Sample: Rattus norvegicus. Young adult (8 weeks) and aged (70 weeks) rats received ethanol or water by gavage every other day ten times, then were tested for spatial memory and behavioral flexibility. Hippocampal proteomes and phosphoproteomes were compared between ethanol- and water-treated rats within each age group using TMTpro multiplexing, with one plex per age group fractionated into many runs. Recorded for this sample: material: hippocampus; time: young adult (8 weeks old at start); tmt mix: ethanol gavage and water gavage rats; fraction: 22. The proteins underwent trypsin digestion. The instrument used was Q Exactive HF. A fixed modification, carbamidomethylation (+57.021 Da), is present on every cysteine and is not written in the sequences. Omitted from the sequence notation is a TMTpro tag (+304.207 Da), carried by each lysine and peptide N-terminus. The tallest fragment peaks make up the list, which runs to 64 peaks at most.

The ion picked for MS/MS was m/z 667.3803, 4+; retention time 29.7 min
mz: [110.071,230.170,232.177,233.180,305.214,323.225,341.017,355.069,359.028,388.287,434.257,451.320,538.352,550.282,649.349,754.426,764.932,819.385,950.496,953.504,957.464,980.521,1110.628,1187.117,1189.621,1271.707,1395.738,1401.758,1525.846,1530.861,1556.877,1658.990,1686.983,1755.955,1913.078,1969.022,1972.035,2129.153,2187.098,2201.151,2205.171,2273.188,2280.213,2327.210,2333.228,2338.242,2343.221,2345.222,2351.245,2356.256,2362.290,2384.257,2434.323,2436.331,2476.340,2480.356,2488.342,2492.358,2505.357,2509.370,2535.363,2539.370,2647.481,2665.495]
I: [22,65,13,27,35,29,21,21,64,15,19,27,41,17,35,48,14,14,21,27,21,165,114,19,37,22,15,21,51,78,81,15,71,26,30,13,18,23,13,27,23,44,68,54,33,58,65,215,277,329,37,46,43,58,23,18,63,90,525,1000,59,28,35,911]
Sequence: EKEDSGKPESESK, probability 90%
PTMs: only the fixed ones | Molecular formula: C90[13C]28H196N20[15N]8O39 | Monoisotopic mass: 2665.4917 Da | Precursor error: +0.2 ppm | Share of listed intensity explained: 12% | Bond coverage: 6 of 12 | Observed mass: 2665.492 Da | Order not shown by the fragments: K2-D4, S5-K7, P8-E9, S10-E11
Matched peaks:
y(6)	980.52
b(4)	1110.63
y(9)	1556.88
b(7)	1686.98
y(4)	754.43
y(2)	538.35
cleaved tag	305.21
b(9)	1913.08
y(1)	451.32
b(11)	2129.15
b(1)	434.26
a(7)	1658.99